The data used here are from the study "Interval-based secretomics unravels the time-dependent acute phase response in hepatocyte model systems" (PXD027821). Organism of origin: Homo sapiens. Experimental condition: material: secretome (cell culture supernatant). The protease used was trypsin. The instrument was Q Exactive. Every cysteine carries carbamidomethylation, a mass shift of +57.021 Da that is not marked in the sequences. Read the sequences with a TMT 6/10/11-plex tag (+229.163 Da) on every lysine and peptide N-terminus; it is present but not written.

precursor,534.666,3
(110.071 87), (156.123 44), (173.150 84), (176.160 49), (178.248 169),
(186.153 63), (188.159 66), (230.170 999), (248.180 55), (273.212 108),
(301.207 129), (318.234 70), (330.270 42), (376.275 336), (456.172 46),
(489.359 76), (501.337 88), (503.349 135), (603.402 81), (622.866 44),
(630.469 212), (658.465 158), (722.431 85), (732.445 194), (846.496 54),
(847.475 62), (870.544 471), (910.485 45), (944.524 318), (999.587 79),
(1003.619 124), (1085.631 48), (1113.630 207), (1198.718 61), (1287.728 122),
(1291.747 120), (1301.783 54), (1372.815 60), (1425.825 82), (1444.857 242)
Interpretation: KAPDENIK
How sure: 45%
Next best: KADPENIK (prob. 30%)
Two adjacent residues could be the other way round.
Measured neutral mass: 1600.976 Da
Peaks accounted for for the leading candidate: [(376.275, "y1"), (489.359, "y2"), (603.402, "y3"), (732.445, "y4"), (847.475, "y5"), (944.524, "y6"), (658.465, "b2"), (870.544, "b4"), (999.587, "b5"), (1113.630, "b6"), (630.469, "a2"), (1085.631, "a6"), (456.172, "int. PDEN"), (230.170, "intact tag")]